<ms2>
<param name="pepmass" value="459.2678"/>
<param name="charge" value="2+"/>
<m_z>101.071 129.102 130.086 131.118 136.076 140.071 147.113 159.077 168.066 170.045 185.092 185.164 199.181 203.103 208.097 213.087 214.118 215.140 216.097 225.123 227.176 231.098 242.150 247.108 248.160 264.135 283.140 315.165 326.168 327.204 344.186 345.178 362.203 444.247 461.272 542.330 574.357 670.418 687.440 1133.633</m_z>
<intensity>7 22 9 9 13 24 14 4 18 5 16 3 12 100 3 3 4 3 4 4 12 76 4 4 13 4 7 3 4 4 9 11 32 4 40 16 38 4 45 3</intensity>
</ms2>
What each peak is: 147.113 is y1; 248.160 is y2; 362.203 is y3; 461.272 is y4; 574.357 is y5; 687.440 is y6; 231.098 is b2; 344.186 is b3; 129.102 is y1-H2O; 130.086 is y1-NH3; 345.178 is y3-NH3; 444.247 is y4-NH3; 670.418 is y6-NH3; 213.087 is b2-H2O; 326.168 is b3-H2O; 203.103 is a2; 199.181 is int(II-CO); 214.118 is int(VN); 216.097 is int(NT); 227.176 is int(II); 315.165 is int(VNT); 327.204 is int(IVN)
Best hit: TEIIVNTK
Confidence: very high, 99%
Mods: none; Molecular formula: C40H72N10O14; Monoisotopic mass: 916.5229 Da; Share of listed intensity explained: 76%; Bond coverage: 6 of 7; Organism: Bacillus subtilis

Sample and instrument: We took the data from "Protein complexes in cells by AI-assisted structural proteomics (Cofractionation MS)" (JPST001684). The biological source of the sample is Bacillus subtilis subsp. subtilis str. 168. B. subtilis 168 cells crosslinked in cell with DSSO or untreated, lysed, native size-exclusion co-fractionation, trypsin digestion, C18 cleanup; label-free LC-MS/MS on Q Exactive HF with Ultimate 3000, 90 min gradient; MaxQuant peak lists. The sample: strain: 168. The protease used was trypsin.